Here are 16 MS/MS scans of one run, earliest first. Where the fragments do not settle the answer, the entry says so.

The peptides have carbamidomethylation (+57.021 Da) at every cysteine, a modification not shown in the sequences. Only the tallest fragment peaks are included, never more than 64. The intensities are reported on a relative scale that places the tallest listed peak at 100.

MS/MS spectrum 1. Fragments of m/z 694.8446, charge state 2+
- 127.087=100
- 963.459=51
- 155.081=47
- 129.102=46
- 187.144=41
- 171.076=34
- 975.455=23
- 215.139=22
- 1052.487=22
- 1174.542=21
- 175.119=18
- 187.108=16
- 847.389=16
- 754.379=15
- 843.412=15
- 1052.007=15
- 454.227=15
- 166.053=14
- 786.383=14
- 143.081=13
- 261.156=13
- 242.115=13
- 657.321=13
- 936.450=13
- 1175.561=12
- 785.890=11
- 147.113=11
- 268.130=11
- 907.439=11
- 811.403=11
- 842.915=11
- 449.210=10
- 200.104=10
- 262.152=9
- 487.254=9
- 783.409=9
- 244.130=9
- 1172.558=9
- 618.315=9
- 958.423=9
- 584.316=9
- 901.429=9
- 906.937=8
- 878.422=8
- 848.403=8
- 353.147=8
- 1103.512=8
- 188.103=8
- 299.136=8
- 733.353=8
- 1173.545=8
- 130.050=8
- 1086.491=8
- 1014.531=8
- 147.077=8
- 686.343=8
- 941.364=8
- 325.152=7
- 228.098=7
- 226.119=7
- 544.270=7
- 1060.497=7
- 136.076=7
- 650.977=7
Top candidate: TLAQQNDDIQSR [99%]
Molecular formula: C55H93N19O23; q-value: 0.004; Termini: one end was not made by the enzyme
Explained peaks: 175.119 (y1) | 262.152 (y2) | 618.315 (y5) | 733.353 (y6) | 847.389 (y7) | 975.455 (y8) | 1103.512 (y9) | 1174.542 (y10) | 215.139 (b2) | 958.423 (y8-NH3) | 1086.491 (y9-NH3) | 187.144 (a2)

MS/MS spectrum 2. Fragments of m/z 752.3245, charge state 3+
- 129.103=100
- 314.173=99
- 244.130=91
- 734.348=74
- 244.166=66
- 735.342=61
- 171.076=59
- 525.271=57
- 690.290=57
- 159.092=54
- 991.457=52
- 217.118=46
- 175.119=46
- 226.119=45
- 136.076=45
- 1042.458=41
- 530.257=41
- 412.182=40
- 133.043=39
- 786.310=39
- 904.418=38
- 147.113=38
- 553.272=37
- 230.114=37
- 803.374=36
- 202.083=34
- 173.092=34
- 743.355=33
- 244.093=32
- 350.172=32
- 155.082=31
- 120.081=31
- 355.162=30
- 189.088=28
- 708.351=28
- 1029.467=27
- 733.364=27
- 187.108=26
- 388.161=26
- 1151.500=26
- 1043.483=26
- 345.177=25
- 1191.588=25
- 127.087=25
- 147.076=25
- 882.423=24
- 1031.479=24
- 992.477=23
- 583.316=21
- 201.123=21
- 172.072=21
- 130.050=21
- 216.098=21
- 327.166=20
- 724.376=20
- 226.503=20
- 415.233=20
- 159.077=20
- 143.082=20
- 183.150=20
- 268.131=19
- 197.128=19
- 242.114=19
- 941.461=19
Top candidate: (+43.01)-QAHM(+15.99)CVLNEACEEDAYKK [35%]
Explained peaks: 147.113 (y1) | 882.423 (y7) | 1042.458 (y8) | 735.342 (y12^2) | 172.072 (b1) | 786.310 (b6) | 129.103 (y1-H2O) | 133.043 (C(cam) immonium) | 136.076 (Y immonium)

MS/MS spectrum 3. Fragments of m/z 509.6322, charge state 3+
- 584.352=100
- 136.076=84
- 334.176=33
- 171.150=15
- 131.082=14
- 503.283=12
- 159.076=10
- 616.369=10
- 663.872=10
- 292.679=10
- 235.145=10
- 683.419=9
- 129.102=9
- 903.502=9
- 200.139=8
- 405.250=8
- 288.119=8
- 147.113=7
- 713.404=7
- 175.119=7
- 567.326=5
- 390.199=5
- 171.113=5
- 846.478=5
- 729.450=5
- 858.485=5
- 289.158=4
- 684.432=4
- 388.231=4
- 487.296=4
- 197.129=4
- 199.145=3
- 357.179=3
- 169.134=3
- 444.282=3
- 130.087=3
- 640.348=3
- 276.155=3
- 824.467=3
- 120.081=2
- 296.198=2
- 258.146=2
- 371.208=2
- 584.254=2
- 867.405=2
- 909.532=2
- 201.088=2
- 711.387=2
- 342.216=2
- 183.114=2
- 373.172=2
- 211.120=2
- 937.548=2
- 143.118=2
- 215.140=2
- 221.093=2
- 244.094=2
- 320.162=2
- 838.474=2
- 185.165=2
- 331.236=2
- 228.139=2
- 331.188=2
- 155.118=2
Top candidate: VVARPVSEALLNEK via the M+2 peak [99%]
Molecular formula: C67H117N19O21
Explained peaks: 147.113 (y1) | 276.155 (y2) | 390.199 (y3) | 503.283 (y4) | 616.369 (y5) | 663.872 (y12^2) | 713.404 (y13^2) | 199.145 (b2) | 838.474 (b8) | 129.102 (y1-H2O) | 130.087 (y1-NH3) | 258.146 (y2-H2O) | 373.172 (y3-NH3) | 171.150 (a2)

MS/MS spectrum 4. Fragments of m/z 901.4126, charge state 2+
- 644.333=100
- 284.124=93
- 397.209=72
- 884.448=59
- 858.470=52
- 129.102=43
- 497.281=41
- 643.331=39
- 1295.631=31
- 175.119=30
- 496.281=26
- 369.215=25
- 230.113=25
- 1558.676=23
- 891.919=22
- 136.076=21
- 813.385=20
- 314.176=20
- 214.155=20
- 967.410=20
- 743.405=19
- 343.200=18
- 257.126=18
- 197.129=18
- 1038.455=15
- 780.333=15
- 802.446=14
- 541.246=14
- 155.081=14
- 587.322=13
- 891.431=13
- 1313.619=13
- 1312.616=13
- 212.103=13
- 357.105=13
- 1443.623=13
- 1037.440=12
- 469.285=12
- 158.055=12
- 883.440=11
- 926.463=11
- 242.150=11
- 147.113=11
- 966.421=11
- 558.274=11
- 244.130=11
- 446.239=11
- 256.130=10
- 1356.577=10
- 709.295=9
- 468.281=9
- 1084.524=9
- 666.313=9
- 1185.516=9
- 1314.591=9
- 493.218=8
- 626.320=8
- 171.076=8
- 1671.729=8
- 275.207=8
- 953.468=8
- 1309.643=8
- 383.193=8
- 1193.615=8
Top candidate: no reliable match

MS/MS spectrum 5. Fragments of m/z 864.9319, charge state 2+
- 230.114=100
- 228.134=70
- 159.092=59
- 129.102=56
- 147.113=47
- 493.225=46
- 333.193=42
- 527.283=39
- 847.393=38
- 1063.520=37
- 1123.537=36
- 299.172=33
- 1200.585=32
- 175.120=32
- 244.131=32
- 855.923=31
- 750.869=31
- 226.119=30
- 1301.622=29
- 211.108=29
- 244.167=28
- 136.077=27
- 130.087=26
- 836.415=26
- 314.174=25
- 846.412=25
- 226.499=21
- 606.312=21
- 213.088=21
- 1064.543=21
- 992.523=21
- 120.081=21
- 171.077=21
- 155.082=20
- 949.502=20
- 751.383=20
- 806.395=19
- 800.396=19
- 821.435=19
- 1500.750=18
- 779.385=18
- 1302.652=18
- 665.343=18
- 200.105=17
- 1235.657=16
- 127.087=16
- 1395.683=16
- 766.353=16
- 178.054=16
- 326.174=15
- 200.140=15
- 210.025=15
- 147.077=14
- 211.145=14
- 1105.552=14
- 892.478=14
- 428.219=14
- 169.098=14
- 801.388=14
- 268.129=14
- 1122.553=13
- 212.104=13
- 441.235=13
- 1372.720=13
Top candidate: VQAQTHNLTELCWK via the M+1 peak [99%]
Molecular formula: C75H118N22O23S; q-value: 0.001
Explained peaks: 147.113 (y1) | 333.193 (y2) | 493.225 (y3) | 606.312 (y4) | 1063.520 (y8) | 1200.585 (y9) | 1301.622 (y10) | 1500.750 (y12) | 750.869 (y12^2) | 228.134 (b2) | 299.172 (b3) | 665.343 (b6) | 779.385 (b7) | 892.478 (b8) | 1122.553 (b10) | 1235.657 (b11) | 1395.683 (b12) | 129.102 (y1-H2O) | 130.087 (y1-NH3) | 806.395 (y13-NH3^2) | 211.108 (b2-NH3) | 200.140 (a2) | 751.383 (a7) | 855.923 (precursor-NH3^2) | 200.105 (int. QA) | 212.104 (int. QT-H2O) | 230.114 (int. QT) | 159.092 (W immonium)

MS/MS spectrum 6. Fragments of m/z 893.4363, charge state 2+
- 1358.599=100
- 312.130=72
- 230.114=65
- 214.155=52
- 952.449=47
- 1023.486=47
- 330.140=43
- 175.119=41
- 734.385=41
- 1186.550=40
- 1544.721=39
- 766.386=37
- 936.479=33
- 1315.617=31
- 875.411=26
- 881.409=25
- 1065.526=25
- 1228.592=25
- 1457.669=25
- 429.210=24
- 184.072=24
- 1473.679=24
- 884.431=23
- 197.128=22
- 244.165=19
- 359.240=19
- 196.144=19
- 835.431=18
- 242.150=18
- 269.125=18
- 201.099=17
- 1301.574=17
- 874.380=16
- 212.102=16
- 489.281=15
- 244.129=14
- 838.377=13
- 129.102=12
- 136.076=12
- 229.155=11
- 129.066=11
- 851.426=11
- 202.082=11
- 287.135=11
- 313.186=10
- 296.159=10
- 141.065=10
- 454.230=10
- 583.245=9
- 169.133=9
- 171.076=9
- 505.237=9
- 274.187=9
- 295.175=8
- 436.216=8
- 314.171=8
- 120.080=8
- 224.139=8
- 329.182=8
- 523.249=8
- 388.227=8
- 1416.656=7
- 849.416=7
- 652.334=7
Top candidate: not identified

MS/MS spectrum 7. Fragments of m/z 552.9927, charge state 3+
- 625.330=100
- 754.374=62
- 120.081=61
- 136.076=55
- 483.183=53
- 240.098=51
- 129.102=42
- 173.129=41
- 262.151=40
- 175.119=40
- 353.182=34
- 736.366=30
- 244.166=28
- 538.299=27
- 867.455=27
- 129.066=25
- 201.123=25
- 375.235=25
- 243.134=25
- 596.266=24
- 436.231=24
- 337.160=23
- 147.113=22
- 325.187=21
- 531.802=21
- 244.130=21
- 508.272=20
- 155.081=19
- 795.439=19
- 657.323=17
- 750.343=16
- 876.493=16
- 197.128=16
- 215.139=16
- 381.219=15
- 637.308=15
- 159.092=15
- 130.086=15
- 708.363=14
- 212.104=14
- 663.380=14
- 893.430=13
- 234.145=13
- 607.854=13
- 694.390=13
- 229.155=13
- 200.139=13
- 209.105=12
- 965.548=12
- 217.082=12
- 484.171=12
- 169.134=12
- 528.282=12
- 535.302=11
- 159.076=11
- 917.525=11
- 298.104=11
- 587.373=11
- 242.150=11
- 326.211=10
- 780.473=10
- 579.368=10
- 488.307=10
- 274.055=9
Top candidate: SLIQPVTHNLPAPIR via the M+1 peak [45%] or PVNQKMRILIMVSK [10%]
The evidence is split between these peptides.
Explained peaks for the leading candidate: 175.119 (y1) | 780.473 (y7) | 917.525 (y8) | 607.854 (y11^2) | 201.123 (b2) | 876.493 (b8) | 173.129 (a2)

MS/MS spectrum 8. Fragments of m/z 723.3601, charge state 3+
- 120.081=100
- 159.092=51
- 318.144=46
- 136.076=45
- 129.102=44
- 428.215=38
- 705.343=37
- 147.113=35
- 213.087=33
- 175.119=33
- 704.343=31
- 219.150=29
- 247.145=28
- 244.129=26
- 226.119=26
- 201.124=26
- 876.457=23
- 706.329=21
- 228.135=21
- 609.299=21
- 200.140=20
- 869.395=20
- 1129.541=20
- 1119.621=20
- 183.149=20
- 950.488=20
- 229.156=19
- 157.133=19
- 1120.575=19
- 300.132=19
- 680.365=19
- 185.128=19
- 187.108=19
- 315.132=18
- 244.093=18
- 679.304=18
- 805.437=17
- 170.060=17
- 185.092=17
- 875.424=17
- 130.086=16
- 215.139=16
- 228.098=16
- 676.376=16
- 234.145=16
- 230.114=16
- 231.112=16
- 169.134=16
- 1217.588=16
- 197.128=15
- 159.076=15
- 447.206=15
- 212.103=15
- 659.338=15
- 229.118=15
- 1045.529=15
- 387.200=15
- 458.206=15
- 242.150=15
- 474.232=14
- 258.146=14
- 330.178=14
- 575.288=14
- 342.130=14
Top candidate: KLVDYETTPDEAEIESLSK via the M+1 peak [75%]
Explained peaks: 147.113 (y1) | 234.145 (y2) | 676.376 (y6) | 805.437 (y7) | 876.457 (y8) | 1217.588 (y11) | 609.299 (y11^2) | 950.488 (b8) | 129.102 (y1-H2O) | 130.086 (y1-NH3) | 330.178 (y6-NH3^2) | 136.076 (Y immonium)

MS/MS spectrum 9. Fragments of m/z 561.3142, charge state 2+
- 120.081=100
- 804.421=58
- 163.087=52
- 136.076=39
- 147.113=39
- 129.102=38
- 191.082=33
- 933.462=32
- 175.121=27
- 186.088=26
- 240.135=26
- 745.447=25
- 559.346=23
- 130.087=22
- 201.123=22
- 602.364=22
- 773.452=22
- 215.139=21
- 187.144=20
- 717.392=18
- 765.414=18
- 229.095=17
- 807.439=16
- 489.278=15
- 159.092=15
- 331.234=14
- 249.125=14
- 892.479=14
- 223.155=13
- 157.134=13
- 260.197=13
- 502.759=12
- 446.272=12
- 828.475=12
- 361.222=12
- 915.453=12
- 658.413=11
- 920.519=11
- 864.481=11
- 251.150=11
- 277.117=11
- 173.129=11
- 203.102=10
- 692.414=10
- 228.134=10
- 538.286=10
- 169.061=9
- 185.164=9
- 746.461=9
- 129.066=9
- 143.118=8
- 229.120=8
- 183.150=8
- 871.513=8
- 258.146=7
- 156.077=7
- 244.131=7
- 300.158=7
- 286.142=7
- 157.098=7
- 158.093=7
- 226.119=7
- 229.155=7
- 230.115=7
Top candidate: (+43.01)-TLVVQYEVK [85%]
Molecular formula: C51H84N12O16; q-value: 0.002
Explained peaks: 147.113 (y1) | 538.286 (y4) | 765.414 (y6) | 864.481 (y7) | 258.146 (b2) | 129.102 (y1-H2O) | 130.087 (y1-NH3) | 229.155 (y2-NH3) | 240.135 (b2-H2O) | 136.076 (Y immonium)

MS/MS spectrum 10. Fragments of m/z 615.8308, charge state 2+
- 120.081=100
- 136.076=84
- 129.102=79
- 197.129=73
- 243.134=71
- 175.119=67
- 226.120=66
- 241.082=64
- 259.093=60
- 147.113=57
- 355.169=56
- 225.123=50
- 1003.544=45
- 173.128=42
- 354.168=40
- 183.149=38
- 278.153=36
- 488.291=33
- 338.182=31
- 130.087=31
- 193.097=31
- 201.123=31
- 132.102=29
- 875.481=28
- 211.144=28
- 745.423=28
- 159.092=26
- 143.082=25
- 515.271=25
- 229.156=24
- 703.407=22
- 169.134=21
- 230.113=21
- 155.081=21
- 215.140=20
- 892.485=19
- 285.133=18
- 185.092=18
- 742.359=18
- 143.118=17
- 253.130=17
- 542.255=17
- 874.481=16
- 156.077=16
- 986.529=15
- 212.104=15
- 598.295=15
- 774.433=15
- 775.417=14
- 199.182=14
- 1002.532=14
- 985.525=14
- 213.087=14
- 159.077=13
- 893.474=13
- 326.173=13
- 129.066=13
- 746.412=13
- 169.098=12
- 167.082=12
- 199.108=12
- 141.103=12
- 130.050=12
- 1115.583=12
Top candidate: TVHFWAPIMK via the M+1 peak [98%]
Molecular formula: C60H88N14O12S; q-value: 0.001
Explained peaks: 147.113 (y1) | 278.153 (y2) | 488.291 (y4) | 892.485 (y7) | 515.271 (y8^2) | 201.123 (b2) | 338.182 (b3) | 742.359 (b6) | 129.102 (y1-H2O) | 130.087 (y1-NH3) | 173.128 (a2) | 542.255 (int. HFWA) | 120.081 (F immonium) | 159.092 (W immonium)

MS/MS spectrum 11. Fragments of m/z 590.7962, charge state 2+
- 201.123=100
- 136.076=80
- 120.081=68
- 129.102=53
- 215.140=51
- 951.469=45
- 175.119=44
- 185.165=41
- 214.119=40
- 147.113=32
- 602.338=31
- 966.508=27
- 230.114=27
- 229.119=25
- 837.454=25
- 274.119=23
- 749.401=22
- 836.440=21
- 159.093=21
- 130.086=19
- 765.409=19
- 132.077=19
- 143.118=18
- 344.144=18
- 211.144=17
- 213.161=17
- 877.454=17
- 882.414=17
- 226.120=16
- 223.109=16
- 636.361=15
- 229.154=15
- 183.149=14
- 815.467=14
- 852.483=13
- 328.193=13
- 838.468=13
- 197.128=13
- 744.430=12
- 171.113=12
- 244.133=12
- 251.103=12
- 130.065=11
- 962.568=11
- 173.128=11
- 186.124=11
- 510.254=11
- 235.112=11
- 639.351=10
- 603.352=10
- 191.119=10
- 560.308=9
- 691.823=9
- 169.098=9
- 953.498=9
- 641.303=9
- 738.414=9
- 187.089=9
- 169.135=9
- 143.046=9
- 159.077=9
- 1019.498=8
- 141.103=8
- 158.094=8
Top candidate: DIDAYWLQR via the M+1 peak [99%]
Molecular formula: C54H78N14O16; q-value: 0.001
Explained peaks: 175.119 (y1) | 602.338 (y4) | 765.409 (y5) | 836.440 (y6) | 951.469 (y7) | 229.119 (b2) | 344.144 (b3) | 158.094 (y1-NH3) | 201.123 (a2) | 136.076 (Y immonium) | 159.093 (W immonium)

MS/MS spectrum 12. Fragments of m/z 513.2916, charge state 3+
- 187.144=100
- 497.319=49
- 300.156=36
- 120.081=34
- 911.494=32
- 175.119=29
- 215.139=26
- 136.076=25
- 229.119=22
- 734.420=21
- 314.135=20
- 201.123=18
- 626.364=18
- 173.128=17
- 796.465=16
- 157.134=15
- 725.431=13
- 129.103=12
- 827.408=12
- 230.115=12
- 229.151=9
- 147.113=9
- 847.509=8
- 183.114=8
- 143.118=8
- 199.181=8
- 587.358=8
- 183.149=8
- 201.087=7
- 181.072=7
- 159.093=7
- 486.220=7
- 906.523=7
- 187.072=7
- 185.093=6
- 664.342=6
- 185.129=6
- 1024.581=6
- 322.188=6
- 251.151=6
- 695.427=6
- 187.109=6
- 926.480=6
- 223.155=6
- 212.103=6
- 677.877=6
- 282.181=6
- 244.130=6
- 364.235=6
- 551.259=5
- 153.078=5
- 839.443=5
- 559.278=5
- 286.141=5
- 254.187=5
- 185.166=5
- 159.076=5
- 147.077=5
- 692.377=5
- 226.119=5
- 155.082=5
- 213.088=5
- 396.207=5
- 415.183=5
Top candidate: TLLDAIDAVEPPKR [99%]
Molecular formula: C68H116N18O22; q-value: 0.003
Explained peaks: 175.119 (y1) | 497.319 (y4) | 626.364 (y5) | 725.431 (y6) | 796.465 (y7) | 911.494 (y8) | 1024.581 (y9) | 215.139 (b2) | 187.144 (a2) | 286.141 (int. DAV) | 300.156 (int. LDA) | 415.183 (int. DAID)

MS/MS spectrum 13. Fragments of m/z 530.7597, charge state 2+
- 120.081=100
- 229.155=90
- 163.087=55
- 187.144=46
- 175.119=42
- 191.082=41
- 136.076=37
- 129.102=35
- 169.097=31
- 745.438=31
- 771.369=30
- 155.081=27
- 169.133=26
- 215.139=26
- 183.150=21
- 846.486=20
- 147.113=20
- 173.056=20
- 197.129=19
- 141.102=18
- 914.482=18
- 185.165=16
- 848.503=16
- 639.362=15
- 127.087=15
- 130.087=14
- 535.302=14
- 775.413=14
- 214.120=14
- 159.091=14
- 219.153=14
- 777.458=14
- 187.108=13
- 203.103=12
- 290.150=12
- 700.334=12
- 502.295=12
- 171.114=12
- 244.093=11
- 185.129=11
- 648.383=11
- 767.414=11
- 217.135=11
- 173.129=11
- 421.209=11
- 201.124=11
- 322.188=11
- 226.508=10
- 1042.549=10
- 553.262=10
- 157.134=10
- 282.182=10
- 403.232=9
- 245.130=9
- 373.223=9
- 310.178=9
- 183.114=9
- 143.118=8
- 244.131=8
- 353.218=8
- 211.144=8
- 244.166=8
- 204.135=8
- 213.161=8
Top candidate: (+43.01)-FVAFDQYK [90%]
Molecular formula: C51H69N11O14; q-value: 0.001
Explained peaks: 147.113 (y1) | 310.178 (y2) | 553.262 (y4) | 700.334 (y5) | 771.369 (y6) | 191.082 (b1) | 290.150 (b2) | 129.102 (y1-H2O) | 130.087 (y1-NH3) | 421.209 (y3-NH3) | 163.087 (a1) | 120.081 (F immonium) | 136.076 (Y immonium)

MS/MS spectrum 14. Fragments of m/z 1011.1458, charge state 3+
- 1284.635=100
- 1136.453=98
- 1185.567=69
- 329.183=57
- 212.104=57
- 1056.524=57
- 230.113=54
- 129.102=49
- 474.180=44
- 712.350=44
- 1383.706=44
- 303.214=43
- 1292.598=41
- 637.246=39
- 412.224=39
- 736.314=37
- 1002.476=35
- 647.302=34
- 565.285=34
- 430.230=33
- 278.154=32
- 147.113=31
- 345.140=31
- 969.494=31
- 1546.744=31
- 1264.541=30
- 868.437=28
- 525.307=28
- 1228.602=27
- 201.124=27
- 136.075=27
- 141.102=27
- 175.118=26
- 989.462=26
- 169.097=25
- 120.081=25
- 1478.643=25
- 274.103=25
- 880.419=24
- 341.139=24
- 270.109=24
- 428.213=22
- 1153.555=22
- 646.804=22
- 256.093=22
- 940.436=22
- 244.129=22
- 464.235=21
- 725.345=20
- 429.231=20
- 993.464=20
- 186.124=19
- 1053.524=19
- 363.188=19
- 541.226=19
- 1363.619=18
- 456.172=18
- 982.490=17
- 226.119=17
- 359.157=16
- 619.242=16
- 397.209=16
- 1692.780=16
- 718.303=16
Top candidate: APGDAEAITNIVASGQQDPWESDM(+15.99)LDKR via the M+1 peak [90%]
Molecular formula: C127H200N36O48S; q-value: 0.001
Explained peaks: 175.118 (y1) | 303.214 (y2) | 880.419 (y7) | 1292.598 (y10) | 646.804 (y10^2) | 989.462 (y17^2) | 1153.555 (y20^2) | 169.097 (b2) | 226.119 (b3) | 541.226 (b6) | 725.345 (b8) | 940.436 (b10) | 1053.524 (b11) | 1228.602 (y10-CH4SO) | 141.102 (a2) | 647.302 (y10^2 isotope)

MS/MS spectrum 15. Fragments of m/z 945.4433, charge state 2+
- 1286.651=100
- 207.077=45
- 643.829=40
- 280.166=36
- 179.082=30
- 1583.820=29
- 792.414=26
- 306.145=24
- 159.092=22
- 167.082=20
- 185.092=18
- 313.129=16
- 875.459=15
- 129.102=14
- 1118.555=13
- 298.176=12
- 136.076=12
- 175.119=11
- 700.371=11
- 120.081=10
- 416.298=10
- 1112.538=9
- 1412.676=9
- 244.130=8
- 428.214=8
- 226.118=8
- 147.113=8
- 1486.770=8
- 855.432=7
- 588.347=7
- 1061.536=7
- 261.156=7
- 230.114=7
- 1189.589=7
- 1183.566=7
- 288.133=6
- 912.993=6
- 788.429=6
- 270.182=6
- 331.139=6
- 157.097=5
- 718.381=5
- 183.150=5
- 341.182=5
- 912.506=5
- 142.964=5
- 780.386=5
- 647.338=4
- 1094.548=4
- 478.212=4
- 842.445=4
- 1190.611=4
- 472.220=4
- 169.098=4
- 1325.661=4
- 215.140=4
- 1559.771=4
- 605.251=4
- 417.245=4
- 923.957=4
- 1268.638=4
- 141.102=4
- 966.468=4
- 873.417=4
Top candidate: (+43.01)-TWFSNVEQHATEGVNK [90%]
Molecular formula: C82H120N24O28; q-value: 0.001
Explained peaks: 147.113 (y1) | 261.156 (y2) | 417.245 (y4) | 647.338 (y6) | 718.381 (y7) | 855.432 (y8) | 428.214 (y8^2) | 1112.538 (y10) | 1325.661 (y12) | 1412.676 (y13) | 1559.771 (y14) | 780.386 (y14^2) | 873.417 (y15^2) | 331.139 (b2) | 478.212 (b3) | 129.102 (y1-H2O) | 244.130 (y2-NH3) | 700.371 (y7-H2O) | 966.468 (y9-NH3) | 313.129 (b2-H2O) | 120.081 (F immonium) | 159.092 (W immonium)

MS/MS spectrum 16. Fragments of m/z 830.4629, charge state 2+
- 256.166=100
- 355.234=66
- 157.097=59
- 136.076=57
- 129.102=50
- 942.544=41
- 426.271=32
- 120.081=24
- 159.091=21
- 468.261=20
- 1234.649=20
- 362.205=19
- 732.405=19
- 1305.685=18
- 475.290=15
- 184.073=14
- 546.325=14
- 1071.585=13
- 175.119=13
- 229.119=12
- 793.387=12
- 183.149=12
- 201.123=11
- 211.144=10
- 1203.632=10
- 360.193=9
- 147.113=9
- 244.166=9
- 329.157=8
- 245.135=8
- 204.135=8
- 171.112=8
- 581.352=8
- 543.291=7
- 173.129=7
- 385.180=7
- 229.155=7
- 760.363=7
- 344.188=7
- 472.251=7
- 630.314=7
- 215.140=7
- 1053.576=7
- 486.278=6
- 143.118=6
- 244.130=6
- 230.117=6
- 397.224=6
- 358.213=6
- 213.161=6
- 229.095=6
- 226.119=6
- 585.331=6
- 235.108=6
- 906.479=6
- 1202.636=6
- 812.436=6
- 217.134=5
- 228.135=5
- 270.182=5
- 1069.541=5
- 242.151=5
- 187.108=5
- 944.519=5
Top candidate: (+43.01)-VVIAYEPIWAIGTGK [90%]
Molecular formula: C79H122N18O21; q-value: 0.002
Explained peaks: 147.113 (y1) | 204.135 (y2) | 362.205 (y4) | 475.290 (y5) | 546.325 (y6) | 732.405 (y7) | 942.544 (y9) | 1071.585 (y10) | 1234.649 (y11) | 1305.685 (y12) | 242.151 (b2) | 355.234 (b3) | 426.271 (b4) | 129.102 (y1-H2O) | 187.108 (y2-NH3) | 1053.576 (y10-H2O) | 143.118 (int. IG-CO) | 171.112 (int. IG) | 183.149 (int. PI-CO) | 211.144 (int. PI) | 213.161 (int. VI) | 235.108 (int. AY) | 397.224 (int. PIW) | 468.261 (int. PIWA) | 136.076 (Y immonium) | 159.091 (W immonium)

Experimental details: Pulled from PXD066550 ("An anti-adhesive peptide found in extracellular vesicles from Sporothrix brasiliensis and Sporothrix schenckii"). Taxon: Sporothrix sp. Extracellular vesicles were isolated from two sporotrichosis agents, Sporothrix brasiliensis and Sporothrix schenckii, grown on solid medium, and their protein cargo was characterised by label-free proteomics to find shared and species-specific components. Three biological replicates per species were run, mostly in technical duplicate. The proteins were cleaved with trypsin. Fragmentation by HCD; spectra measured on Orbitrap Exploris 480.